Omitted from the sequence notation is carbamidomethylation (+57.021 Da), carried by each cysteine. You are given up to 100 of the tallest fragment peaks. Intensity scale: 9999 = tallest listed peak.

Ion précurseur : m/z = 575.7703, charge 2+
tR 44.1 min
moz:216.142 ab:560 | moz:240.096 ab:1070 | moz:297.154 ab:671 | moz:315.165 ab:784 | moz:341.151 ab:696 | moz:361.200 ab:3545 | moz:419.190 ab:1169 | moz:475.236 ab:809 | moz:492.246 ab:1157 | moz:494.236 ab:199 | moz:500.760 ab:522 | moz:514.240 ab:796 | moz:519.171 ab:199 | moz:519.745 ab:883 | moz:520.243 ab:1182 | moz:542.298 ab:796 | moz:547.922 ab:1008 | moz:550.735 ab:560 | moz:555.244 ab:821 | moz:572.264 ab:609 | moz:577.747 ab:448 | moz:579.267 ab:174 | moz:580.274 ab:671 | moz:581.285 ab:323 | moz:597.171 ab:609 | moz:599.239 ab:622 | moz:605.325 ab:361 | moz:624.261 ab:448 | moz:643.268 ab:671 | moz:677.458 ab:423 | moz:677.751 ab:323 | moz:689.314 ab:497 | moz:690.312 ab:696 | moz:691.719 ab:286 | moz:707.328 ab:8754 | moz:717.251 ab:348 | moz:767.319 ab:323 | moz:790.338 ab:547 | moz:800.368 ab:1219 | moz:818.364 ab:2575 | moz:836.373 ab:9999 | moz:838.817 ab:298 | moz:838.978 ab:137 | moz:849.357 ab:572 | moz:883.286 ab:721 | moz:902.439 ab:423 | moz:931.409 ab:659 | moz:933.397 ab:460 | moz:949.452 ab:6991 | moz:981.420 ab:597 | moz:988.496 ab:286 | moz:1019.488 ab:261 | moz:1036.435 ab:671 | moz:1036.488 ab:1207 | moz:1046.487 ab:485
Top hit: NSLEQSMWR 99%
Molecular formula: C48H75N15O16S; Calculated mass: 1149.5237 Da; Error: +2.0 ppm; Intensity explained: 64%; Bond coverage: 7 of 8; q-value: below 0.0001
Fragment ions: b3-H2O 297.154 | b3 315.165 | y2 361.200 | y7²⁺ 475.236 | y3 492.246 | b5-NH3 555.244 | b5 572.264 | y4 579.267 | y5-H2O 689.314 | y5-NH3 690.312 | y5 707.328 | b7 790.338 | y6-H2O 818.364 | y6 836.373 | y7 949.452 | y8 1036.488

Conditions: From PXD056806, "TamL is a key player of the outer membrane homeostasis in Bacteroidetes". organism=Flavobacterium johnsoniae. The sample: medium: CYE medium. Enzyme: trypsin. Instrument | timsTOF Pro.